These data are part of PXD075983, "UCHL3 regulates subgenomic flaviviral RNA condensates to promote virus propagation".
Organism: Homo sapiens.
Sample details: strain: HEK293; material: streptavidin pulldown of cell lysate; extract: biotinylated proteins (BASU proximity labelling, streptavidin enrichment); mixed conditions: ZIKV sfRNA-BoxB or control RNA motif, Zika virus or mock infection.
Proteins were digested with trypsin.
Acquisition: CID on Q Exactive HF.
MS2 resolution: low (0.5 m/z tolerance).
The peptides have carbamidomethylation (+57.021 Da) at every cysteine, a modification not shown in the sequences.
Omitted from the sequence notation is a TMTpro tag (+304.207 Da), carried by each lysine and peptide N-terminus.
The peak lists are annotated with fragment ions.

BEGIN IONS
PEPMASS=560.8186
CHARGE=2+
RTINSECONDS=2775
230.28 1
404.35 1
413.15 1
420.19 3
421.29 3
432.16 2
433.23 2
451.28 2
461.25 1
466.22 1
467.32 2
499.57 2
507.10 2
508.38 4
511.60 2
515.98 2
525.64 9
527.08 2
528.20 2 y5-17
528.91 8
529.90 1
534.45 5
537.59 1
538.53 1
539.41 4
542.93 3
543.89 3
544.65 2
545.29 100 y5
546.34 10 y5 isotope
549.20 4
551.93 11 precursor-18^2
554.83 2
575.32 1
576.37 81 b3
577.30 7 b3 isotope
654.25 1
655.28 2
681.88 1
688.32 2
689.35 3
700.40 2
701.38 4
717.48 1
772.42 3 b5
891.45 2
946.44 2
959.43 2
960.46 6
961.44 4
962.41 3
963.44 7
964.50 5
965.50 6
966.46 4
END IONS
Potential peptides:
1. GVDPVSSR, 0.80
2. other, 0.20